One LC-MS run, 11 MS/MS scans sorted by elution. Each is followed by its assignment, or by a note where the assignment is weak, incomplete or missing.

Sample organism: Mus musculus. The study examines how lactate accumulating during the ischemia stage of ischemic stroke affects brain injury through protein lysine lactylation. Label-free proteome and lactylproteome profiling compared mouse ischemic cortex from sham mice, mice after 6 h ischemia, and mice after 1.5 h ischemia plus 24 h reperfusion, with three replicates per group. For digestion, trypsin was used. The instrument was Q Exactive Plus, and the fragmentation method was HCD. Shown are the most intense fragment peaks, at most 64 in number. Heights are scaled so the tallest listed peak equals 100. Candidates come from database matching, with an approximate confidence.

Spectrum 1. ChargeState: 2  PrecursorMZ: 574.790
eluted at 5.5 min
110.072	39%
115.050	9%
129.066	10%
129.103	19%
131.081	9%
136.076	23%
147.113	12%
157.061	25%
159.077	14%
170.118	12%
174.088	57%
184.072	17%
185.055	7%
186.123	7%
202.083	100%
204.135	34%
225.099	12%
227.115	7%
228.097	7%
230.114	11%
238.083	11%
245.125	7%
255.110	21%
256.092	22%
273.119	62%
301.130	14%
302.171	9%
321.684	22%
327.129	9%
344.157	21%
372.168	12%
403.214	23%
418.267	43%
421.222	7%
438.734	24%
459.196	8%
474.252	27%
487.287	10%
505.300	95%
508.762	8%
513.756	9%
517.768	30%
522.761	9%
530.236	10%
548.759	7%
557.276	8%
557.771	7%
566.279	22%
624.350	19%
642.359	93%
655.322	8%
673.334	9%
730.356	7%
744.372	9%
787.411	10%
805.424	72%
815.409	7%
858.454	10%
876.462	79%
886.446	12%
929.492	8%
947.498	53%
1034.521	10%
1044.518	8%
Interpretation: NSAAYHSK[+86.0368]GK
Estimated confidence: 90%
Annotation: imm(H) at 110.072; y1-H2O at 129.103; internal SA-CO at 131.081; imm(Y) at 136.076; y1 at 147.113; internal SA at 159.077; a2 at 174.088; b2-H2O at 184.072; b2-NH3 at 185.055; y2-H2O at 186.123; b2 at 202.083; y2 at 204.135; internal HS at 225.099; internal SAA at 230.114; a3 at 245.125; b3-H2O at 255.110; b3-NH3 at 256.092; b3 at 273.119; internal YH at 301.130; internal SK[+86.0368] at 302.171; y5 2+ at 321.684; b4-NH3 at 327.129; b4 at 344.157; internal AYH at 372.168; y6 2+ at 403.214; y3 at 418.267; y7 2+ at 438.734; internal AYHS at 459.196; y8 2+ at 474.252; y4-H2O at 487.287; y4 at 505.300; y9-H2O 2+ at 508.762; y9 2+ at 517.768; parent-NH3 2+ at 566.279; y5-H2O at 624.350; y5 at 642.359; y6-H2O at 787.411; y6 at 805.424; y7-H2O at 858.454; y7 at 876.462; y8-H2O at 929.492; y8 at 947.498; y9 at 1034.521

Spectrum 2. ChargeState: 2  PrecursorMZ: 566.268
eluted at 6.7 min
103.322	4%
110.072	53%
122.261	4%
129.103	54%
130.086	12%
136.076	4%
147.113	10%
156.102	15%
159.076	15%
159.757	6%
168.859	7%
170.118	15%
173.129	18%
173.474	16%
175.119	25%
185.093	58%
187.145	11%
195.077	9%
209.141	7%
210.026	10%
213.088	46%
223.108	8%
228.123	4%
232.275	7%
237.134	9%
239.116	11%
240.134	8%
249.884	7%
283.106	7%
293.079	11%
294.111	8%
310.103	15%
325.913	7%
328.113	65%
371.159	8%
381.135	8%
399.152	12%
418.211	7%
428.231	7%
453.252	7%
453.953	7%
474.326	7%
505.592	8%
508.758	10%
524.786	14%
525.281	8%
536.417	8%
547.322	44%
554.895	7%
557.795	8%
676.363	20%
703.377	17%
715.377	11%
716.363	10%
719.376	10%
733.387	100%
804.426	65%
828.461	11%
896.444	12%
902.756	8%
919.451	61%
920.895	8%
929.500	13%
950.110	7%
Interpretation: DPDAGEGTK[+86.0368]R
Estimated confidence: 90%
Annotation: internal GT at 159.076; y1 at 175.119; a2 at 185.093; b2-H2O at 195.077; b2 at 213.088; b3-H2O at 310.103; b3 at 328.113; a4 at 371.159; b4 at 399.152; y9 2+ at 508.758; y4 at 547.322; y5 at 676.363; y6-H2O at 715.377; y6-NH3 at 716.363; y6 at 733.387; y7 at 804.426; y8 at 919.451

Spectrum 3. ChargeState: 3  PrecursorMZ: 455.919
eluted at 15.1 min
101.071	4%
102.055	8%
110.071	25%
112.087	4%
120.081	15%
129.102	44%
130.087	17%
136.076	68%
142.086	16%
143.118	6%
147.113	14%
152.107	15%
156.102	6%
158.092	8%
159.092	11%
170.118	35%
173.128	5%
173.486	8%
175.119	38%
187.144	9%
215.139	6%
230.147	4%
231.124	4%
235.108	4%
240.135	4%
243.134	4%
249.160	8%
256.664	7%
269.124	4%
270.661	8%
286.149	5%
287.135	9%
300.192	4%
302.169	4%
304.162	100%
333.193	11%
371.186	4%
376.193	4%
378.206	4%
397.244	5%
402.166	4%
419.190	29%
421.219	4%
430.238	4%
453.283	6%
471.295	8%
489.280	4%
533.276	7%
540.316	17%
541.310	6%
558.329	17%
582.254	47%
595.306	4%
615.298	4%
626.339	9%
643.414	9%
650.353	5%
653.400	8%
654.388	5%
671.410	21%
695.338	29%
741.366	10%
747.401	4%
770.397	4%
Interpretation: KQK[+86.0368]SILYDER
Estimated confidence: 90%
Annotation: imm(Q) at 101.071; imm(E) at 102.055; imm(R-NH3) at 112.087; b2-H2O 2+ at 120.081; imm(Y) at 136.076; y1-NH3 at 158.092; y1 at 175.119; b2-NH3 at 240.135; b4-H2O 2+ at 270.661; y2-H2O at 286.149; y2-NH3 at 287.135; y2 at 304.162; y3-NH3 at 402.166; y3 at 419.190; b3-H2O at 453.283; b3 at 471.295; b4-H2O at 540.316; b4 at 558.329; y4 at 582.254; a5 at 643.414; b5-H2O at 653.400; b5-NH3 at 654.388; b5 at 671.410; y5 at 695.338

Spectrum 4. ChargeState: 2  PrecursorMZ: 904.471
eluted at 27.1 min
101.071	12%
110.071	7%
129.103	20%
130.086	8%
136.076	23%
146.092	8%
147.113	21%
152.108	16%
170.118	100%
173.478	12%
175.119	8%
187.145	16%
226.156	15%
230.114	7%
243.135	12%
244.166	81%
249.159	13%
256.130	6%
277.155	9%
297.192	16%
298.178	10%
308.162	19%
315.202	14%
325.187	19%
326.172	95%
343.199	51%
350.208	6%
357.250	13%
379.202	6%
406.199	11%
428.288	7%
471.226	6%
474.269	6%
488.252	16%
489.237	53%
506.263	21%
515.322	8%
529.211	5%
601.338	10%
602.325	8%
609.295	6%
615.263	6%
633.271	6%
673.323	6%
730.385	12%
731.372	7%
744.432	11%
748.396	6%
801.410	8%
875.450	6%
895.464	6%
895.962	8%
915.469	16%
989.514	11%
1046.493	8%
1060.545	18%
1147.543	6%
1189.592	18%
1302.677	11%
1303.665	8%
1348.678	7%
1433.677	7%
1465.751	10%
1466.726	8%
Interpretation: QK[+86.0368]YLEANMTQSALPK
Estimated confidence: 90%
Annotation: a1 at 101.071; y1-H2O at 129.103; y1-NH3 at 130.086; imm(Y) at 136.076; y1 at 147.113; y2-H2O at 226.156; internal TQ at 230.114; internal LE at 243.135; y2 at 244.166; internal YL-CO at 249.159; internal YL at 277.155; a2 at 315.202; b2-H2O at 325.187; b2-NH3 at 326.172; b2 at 343.199; y3 at 357.250; internal YLE at 406.199; y4 at 428.288; b3-H2O at 488.252; b3-NH3 at 489.237; b3 at 506.263; y5 at 515.322; b4-H2O at 601.338; b4-NH3 at 602.325; b5-H2O at 730.385; y7 at 744.432; b5 at 748.396; b6-H2O at 801.410; parent-H2O 2+ at 895.464; parent-NH3 2+ at 895.962; b7-H2O at 915.469; y9 at 989.514; b8-H2O at 1046.493; y10 at 1060.545; b9-H2O at 1147.543; y11 at 1189.592; y12 at 1302.677; b12-H2O at 1433.677; y13 at 1465.751

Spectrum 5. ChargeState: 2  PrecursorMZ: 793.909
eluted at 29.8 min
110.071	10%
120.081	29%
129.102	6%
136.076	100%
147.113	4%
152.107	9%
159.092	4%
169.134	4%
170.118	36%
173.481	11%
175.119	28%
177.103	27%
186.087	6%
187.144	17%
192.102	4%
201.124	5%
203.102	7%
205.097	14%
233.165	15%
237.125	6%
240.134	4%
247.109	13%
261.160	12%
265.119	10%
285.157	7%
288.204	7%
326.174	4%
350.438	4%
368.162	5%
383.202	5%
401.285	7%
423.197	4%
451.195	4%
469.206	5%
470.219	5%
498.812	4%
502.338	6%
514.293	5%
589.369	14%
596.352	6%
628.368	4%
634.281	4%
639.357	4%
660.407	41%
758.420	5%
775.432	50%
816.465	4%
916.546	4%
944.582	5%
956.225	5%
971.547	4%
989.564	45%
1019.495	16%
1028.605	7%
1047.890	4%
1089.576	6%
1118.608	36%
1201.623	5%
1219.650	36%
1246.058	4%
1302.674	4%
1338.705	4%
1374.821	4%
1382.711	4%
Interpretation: GFYTEK[+86.0368]DASTLIR
Estimated confidence: 90%
Annotation: imm(F) at 120.081; imm(Y) at 136.076; y1 at 175.119; a2 at 177.103; b2 at 205.097; internal YT-CO at 237.125; internal YT-H2O at 247.109; internal YT at 265.119; y2 at 288.204; b3 at 368.162; y3 at 401.285; b4-H2O at 451.195; b4 at 469.206; y4 at 502.338; y5 at 589.369; y6 at 660.407; y7 at 775.432; y8-H2O at 971.547; y8 at 989.564; y9 at 1118.608; y10-H2O at 1201.623; y10 at 1219.650; y11 at 1382.711

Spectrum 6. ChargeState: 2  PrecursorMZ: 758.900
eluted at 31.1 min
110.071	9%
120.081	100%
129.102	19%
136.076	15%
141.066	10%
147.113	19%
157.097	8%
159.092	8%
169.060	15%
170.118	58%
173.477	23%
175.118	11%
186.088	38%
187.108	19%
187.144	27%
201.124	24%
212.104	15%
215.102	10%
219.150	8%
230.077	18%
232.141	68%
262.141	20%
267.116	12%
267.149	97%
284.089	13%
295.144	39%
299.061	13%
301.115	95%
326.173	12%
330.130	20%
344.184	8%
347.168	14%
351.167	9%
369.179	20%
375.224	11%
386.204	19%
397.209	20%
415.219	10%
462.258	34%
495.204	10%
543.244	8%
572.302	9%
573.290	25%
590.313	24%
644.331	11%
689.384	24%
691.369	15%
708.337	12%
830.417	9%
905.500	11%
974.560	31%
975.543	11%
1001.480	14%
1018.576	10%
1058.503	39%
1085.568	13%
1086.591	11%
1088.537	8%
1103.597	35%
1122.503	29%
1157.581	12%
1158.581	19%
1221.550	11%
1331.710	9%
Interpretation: ANDIEK[+86.0368]AVQSLDK
Estimated confidence: 90%
Annotation: y1-H2O at 129.102; y1 at 147.113; b2-NH3 at 169.060; b2 at 186.088; y2 at 262.141; b3-NH3 at 284.089; b3 at 301.115; y3 at 375.224; internal AVQS at 386.204; internal EK[+86.0368]A-H2O at 397.209; internal EK[+86.0368]A at 415.219; y4 at 462.258; b5 at 543.244; y5-H2O at 572.302; y5-NH3 at 573.290; y5 at 590.313; y6 at 689.384; y8 at 974.560; y9 at 1103.597; y11 at 1331.710

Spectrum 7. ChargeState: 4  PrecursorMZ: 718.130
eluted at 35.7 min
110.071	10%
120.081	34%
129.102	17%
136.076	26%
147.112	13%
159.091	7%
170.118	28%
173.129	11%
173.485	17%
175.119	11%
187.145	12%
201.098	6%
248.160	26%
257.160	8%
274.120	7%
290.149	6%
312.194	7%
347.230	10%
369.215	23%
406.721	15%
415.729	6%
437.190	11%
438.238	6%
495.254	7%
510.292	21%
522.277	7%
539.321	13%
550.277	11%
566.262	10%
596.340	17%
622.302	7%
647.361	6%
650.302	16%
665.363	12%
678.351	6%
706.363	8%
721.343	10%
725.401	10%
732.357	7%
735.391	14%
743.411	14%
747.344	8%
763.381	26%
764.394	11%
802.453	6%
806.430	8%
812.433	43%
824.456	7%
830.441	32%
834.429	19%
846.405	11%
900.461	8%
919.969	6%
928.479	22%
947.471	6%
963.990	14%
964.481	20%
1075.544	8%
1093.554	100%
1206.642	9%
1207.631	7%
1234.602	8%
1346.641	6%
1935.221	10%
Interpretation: GPK[+86.0368]GLGFSIAGGVGNQHIPGDNSIYVTK
Estimated confidence: 50%
Annotation: imm(H) at 110.071; imm(F) at 120.081; y1-H2O at 129.102; imm(Y) at 136.076; y1 at 147.112; y2 at 248.160; y5 2+ at 312.194; y3 at 347.230; b3 at 369.215; b8-H2O 2+ at 406.721; b8 2+ at 415.729; internal GNQH at 437.190; y4 at 510.292; b5 at 539.321; b6 at 596.340; b7-H2O at 725.401; b7 at 743.411; a8 at 802.453; y7-H2O at 806.430; b8-H2O at 812.433; y7 at 824.456; b8 at 830.441; y25 3+ at 834.429; y18-NH3 2+ at 919.969; y18 2+ at 928.479; y19 2+ at 963.990; y10-H2O at 1075.544; y10 at 1093.554; y11 at 1206.642

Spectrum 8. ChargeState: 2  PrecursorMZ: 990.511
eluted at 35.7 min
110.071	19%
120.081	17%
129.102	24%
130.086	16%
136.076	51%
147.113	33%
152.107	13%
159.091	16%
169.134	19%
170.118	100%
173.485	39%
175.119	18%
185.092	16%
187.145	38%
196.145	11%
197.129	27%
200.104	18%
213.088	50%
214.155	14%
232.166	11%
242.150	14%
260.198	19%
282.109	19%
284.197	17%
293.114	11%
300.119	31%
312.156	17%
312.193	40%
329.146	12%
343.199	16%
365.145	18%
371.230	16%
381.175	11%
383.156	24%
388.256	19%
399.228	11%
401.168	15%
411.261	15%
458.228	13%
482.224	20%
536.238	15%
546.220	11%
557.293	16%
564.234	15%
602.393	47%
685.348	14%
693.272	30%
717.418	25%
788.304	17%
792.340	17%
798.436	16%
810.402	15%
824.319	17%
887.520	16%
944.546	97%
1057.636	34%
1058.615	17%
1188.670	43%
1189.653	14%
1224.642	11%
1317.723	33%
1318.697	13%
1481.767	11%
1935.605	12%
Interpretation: VPDSTYEMIGGLDK[+86.0368]QIK
Estimated confidence: 90%
Annotation: y1-H2O at 129.102; y1-NH3 at 130.086; imm(Y) at 136.076; y1 at 147.113; a2 at 169.134; b2 at 197.129; y2 at 260.198; internal PDS-H2O at 282.109; internal PDS at 300.119; b3 at 312.156; y3-NH3 at 371.230; b4-H2O at 381.175; y3 at 388.256; internal PDST at 401.168; internal DK[+86.0368]Q at 458.228; b5-H2O at 482.224; internal PDSTY at 564.234; y4 at 602.393; internal PDSTYE at 693.272; y5 at 717.418; b7 at 792.340; y7 at 887.520; y8 at 944.546; y9 at 1057.636; y10 at 1188.670; y11 at 1317.723

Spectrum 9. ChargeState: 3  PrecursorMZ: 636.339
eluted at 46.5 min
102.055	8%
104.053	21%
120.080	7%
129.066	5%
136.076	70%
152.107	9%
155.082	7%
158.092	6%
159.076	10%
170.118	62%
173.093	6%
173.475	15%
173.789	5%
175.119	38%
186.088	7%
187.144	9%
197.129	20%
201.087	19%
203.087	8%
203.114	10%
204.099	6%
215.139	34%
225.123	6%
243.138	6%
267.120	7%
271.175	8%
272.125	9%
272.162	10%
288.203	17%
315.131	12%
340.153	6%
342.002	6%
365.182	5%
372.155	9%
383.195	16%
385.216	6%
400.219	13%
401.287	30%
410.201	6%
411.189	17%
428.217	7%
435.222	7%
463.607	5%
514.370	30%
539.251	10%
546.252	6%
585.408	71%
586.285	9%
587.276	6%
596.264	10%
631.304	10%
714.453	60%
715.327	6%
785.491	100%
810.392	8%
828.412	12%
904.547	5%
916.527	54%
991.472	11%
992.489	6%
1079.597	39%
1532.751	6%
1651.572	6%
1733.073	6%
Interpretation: EIDAQGK[+86.0368]YMAEALLLR
Estimated confidence: 90%
Annotation: a1 at 102.055; imm(M) at 104.053; imm(Y) at 136.076; y1-NH3 at 158.092; internal AE-CO at 173.093; y1 at 175.119; internal QG at 186.088; internal AE at 201.087; internal MA at 203.087; a2 at 215.139; b2-H2O at 225.123; b2 at 243.138; y2-NH3 at 271.175; internal AEA at 272.125; internal GK[+86.0368] at 272.162; y2 at 288.203; internal DAQ at 315.131; b3-H2O at 340.153; internal QGK[+86.0368] at 400.219; y3 at 401.287; b4-H2O at 411.189; internal GK[+86.0368]Y at 435.222; y4 at 514.370; b5-H2O at 539.251; y5 at 585.408; b6-H2O at 596.264; y6 at 714.453; y7 at 785.491; b14 2+ at 810.392; b7 at 828.412; y8 at 916.527; b8 at 991.472; y9 at 1079.597

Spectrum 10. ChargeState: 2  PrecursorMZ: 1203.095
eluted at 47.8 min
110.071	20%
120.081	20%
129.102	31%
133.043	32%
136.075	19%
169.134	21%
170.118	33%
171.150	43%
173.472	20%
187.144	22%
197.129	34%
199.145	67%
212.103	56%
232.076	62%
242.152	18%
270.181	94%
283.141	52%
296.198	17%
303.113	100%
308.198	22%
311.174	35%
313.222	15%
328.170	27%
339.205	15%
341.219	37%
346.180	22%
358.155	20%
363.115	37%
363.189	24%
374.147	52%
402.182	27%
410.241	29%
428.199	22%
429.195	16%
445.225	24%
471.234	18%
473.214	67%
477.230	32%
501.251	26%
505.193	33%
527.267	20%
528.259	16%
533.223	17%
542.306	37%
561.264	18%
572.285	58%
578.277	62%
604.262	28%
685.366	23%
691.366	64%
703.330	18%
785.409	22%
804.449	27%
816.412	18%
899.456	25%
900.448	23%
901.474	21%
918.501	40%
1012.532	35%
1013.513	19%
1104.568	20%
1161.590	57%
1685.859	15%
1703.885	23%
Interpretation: VVAAC[+57.0215]AMPVMK[+86.0368]GWNILTNSEK
Estimated confidence: 90%
Annotation: y1-H2O at 129.102; imm(C(cam)) at 133.043; a2 at 171.150; b2 at 199.145; internal VAA at 242.152; b3 at 270.181; internal AAC[+57.0215] at 303.113; a4 at 313.222; internal MPV at 328.170; b4 at 341.219; internal GWN at 358.155; internal C[+57.0215]AM at 363.115; y3 at 363.189; internal VAAC[+57.0215] at 402.182; internal GWNI at 471.234; y4 at 477.230; b5 at 501.251; internal PVMK[+86.0368] at 542.306; b6 at 572.285; y5 at 578.277; y6 at 691.366; b7 at 703.330; internal PVMK[+86.0368]GW at 785.409; y7 at 804.449; b9 at 899.456; y8-NH3 at 901.474; y8 at 918.501; b18-NH3 2+ at 1013.513; y9 at 1104.568; y10 at 1161.590; y14-NH3 at 1685.859

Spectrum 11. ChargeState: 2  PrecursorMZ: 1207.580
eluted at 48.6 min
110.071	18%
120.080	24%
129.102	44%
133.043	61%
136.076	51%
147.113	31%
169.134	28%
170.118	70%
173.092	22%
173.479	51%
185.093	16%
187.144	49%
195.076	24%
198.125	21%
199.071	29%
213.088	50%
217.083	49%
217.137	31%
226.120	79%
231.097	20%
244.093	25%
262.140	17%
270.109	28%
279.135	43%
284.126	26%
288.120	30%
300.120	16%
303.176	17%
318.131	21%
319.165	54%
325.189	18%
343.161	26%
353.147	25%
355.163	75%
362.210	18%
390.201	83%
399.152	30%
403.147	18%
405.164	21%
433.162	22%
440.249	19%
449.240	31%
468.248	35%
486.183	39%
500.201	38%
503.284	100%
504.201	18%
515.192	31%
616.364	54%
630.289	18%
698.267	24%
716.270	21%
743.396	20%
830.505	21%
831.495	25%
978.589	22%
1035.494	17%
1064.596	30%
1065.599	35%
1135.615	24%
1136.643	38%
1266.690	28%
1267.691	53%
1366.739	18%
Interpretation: ETADTDTADQVMASFK[+86.0368]ILAGDK via the M+1 peak
Estimated confidence: 90%
Annotation: imm(F) at 120.080; y1-H2O at 129.102; y1 at 147.113; b2-H2O at 213.088; b2 at 231.097; internal AGD at 244.093; y2 at 262.140; internal TAD-H2O at 270.109; b3-H2O at 284.126; internal TAD at 288.120; internal TDT-H2O at 300.120; internal TDT at 318.131; y3 at 319.165; internal DQV at 343.161; y4 at 390.201; b4-H2O at 399.152; internal ADTD at 403.147; internal SFK[+86.0368] at 449.240; b5-H2O at 500.201; y5 at 503.284; y6 at 616.364; b7-H2O at 716.270; y7 at 830.505; y9 at 1064.596; y9 isotope at 1065.599; y10 at 1135.615; y11 at 1266.690; y11 isotope at 1267.691